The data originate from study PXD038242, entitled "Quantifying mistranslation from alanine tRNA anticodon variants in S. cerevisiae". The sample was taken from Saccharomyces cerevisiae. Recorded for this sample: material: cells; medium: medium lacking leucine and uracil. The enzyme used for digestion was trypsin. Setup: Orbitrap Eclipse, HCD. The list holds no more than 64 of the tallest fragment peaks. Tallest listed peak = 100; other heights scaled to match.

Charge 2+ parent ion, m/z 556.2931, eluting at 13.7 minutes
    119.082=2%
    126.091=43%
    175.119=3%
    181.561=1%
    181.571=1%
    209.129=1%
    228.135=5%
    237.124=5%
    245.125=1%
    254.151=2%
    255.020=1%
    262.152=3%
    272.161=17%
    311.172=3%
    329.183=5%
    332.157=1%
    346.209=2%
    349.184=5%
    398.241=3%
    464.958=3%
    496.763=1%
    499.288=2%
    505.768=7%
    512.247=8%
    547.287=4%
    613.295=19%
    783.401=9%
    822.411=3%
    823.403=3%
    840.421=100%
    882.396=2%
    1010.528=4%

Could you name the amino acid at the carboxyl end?
Arginine, R.

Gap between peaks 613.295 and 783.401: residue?
They sit 170.106 apart, and that matches lysine (K) with acetylation (residue mass 170.106).

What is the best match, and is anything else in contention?
TK(ac)GK(ac)TYSSR (90%)

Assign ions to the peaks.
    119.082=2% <?>
    126.091=43% <imm(K(ac)-NH3)>
    175.119=3% <y1>
    181.561=1% <?>
    181.571=1% <?>
    209.129=1% <?>
    228.135=5% <internal K(ac)G>
    237.124=5% <?>
    245.125=1% <y2-NH3>
    254.151=2% <b2-H2O>
    255.020=1% <?>
    262.152=3% <y2>
    272.161=17% <b2>
    311.172=3% <b3-H2O>
    329.183=5% <b3>
    332.157=1% <y3-NH3>
    346.209=2% <?>
    349.184=5% <y3>
    398.241=3% <internal K(ac)GK(ac)>
    464.958=3% <?>
    496.763=1% <y8-H2O(2+)>
    499.288=2% <b4>
    505.768=7% <y8(2+)>
    512.247=8% <y4>
    547.287=4% <precursor-H2O(2+)>
    613.295=19% <y5>
    783.401=9% <y6>
    822.411=3% <y7-H2O>
    823.403=3% <y7-NH3>
    840.421=100% <y7>
    882.396=2% <?>
    1010.528=4% <y8>

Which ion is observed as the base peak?
The peak at m/z 840.421 is assigned to y7, which represents the last 7 residues (GKTYSSR), charge 1+.